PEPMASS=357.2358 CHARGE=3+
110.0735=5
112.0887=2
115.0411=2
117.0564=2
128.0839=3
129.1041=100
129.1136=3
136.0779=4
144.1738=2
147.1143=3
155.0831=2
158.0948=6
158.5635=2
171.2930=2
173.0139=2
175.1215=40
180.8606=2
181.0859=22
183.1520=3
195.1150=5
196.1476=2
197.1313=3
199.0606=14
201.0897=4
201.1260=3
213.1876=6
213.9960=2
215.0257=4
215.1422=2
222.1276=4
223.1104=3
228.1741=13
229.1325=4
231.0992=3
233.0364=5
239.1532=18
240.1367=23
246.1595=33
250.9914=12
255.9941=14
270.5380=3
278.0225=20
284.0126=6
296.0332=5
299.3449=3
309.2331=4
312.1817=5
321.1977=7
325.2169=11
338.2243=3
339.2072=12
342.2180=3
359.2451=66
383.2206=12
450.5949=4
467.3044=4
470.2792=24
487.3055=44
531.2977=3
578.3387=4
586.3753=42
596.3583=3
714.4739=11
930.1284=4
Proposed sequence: QKVKVQLAR
Assignment confidence: 99%
Modified residues: none
Chemical formula: C47H88N16O12
Calculated monoisotopic mass: 1068.6768 Da
Matched intensity: 51%
Taxon: Homo sapiens
Observed mass: 1068.686 Da
Residues the ladder does not order: Q1-V3
Annotation:
175.1215	y1+
246.1595	y2+
359.2451	y3+
487.3055	y4+
586.3753	y5+
714.4739	y6+
158.0948	y1-NH3+
229.1325	y2-NH3+
342.2180	y3-NH3+
470.2792	y4-NH3+
239.1532	b2-H2O+
240.1367	b2-NH3+
338.2243	b3-H2O+
339.2072	b3-NH3+
467.3044	b4-NH3+
228.1741	KV internal
112.0887	immonium R-NH3
129.1136	immonium R

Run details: The sample material stems from Homo sapiens. Proteins were digested with trypsin. Precursors were fragmented using HCD.